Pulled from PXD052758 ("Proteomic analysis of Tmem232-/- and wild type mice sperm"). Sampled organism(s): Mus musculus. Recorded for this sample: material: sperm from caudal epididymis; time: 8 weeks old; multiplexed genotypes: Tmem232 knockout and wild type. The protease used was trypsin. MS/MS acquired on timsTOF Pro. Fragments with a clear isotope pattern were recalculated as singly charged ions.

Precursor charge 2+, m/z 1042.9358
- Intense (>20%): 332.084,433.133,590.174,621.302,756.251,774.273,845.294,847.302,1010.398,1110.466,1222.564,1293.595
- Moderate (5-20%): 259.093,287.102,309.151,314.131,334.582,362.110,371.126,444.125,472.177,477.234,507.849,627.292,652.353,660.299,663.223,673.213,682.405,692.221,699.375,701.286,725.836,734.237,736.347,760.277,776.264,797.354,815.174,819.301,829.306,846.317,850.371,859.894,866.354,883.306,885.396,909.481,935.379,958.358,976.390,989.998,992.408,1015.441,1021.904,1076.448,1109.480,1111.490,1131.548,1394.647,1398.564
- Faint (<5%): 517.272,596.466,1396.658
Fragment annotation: 621.302 -> y6; 850.371 -> y8 +DN; 1010.398 -> y9 +C(+57.02); 1109.480 -> y10 +V; 1222.564 -> y11 +L; 1293.595 -> y12 +A; 1394.647 -> y13 +T; 590.174 -> b4; 976.390 -> b8; 992.408 -> y9-18; 673.213 -> b5-18; 774.273 -> b6-18; 845.294 -> b7-18; 433.133 -> a3
What it could be: {"(+42.01)-C(+57.02)EEETTALVC(+57.02)DNGSGLC(+57.02)K": "probable, 90%"}
Modified residues: acetylation on the N-terminus, carbamidomethylation on C1, carbamidomethylation on C10 and carbamidomethylation on C17; Chemical formula: C81H133N23O35S3; Calculated mass: 2083.8497 Da; Intensity explained: 34%; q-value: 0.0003; Residues the ladder does not order: C1-E4, D11-N12, G13-K18